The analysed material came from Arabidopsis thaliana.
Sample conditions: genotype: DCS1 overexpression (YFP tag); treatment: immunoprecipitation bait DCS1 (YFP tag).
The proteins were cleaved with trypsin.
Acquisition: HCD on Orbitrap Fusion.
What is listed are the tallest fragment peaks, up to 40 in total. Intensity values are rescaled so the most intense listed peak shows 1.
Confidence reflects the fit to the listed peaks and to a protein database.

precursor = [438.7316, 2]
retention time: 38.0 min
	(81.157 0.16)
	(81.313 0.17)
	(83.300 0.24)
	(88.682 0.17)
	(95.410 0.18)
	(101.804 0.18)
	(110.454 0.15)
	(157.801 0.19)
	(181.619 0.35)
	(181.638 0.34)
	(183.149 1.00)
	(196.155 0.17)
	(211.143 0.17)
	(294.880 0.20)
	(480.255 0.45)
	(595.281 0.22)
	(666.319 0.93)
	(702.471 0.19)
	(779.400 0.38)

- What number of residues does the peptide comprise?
  Number of residues: 8.

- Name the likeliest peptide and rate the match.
  #1 PIADTFGR (0.99)

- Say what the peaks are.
  y4 at 480.255, y5 at 595.281, y6 at 666.319, y7 at 779.400, b2 at 211.143, a2 at 183.149

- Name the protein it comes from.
  Magnesium-chelatase subunit ChlH, chloroplastic (CHLH, Q9FNB0), residues 1056 to 1063; it is shared, with other genes numbering 1.